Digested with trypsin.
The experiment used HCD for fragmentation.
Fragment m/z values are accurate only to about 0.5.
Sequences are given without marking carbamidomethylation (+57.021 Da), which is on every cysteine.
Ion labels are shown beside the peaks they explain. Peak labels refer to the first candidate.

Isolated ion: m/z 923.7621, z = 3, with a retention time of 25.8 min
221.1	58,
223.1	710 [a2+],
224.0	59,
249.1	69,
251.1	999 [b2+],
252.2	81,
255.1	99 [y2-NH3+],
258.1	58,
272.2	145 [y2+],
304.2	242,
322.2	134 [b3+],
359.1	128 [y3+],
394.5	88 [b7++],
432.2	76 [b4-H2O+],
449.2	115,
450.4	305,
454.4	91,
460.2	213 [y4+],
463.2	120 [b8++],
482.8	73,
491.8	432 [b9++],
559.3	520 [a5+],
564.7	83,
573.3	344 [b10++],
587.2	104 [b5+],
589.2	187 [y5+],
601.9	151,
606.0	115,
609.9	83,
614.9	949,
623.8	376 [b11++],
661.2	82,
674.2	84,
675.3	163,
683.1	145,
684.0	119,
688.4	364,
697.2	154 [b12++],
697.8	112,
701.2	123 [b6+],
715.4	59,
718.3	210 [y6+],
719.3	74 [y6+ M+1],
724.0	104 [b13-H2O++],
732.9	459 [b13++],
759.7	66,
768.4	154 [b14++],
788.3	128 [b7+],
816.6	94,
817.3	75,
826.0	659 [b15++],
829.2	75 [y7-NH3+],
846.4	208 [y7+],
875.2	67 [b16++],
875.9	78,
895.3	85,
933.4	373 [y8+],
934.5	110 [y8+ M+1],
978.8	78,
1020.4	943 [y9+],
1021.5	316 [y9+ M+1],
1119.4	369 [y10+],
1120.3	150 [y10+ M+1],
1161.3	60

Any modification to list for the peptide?
The answer is no.

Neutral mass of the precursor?
From (m/z − 1.00728) × 3 we get 2768.264 Da.

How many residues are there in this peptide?
25 residues long.

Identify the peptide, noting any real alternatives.
HLAQHNSHGYTFAADVSSQEETSPR
Certainty: very strong
Could also be: none found

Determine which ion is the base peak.
m/z 251.1 is assigned as b2+, that is, the first 2 residues (HL), charge 1+.

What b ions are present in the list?
b2, b3, b5, b6, b7, b8, b9, b10, b11, b12, b13, b14, b15 and b16.

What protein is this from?
Isochorismate synthase DhbC (dhbC, P45744), residues 168 to 192.

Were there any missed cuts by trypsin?
No missed cleavages.